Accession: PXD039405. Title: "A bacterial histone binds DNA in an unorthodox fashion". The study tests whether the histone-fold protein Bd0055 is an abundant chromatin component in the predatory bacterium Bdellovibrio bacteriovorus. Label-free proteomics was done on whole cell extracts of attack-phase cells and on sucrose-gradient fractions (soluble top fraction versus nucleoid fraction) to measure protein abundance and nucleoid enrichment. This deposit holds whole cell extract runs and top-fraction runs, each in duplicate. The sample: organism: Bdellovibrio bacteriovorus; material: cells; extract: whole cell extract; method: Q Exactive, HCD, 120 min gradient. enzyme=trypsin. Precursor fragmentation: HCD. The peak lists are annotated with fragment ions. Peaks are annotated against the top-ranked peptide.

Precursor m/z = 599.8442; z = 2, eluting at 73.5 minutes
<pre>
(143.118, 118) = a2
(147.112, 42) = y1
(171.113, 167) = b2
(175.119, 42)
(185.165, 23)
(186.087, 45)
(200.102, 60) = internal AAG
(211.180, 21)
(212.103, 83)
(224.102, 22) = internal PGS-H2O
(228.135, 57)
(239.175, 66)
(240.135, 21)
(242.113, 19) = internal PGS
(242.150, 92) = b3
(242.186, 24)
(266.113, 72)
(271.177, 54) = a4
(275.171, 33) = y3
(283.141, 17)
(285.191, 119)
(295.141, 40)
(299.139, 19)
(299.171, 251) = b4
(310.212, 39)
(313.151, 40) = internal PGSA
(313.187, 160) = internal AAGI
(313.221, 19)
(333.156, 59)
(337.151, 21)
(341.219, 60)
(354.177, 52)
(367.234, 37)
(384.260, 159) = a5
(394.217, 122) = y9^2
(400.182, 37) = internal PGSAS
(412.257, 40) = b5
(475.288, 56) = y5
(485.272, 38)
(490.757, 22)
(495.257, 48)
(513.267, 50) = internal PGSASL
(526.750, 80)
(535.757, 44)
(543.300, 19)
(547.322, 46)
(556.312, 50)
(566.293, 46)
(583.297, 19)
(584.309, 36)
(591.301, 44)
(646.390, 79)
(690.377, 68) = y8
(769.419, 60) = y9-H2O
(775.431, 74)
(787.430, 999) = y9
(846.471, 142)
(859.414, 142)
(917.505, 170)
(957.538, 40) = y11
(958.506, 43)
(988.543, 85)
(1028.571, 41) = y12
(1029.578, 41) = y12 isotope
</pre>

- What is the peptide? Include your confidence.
  VAAGIPGSASLAGK, 0.99
Probable co-eluting peptide: NPAAAEVTSALR, 2+, precursor 600.32. Ions: 175.119: y1, 212.103: b2, 283.141: b3, 354.177: b4, 547.322: y5, 646.390: y6, 775.431: y7, 846.471: y8, 917.505: y9, 988.543: y10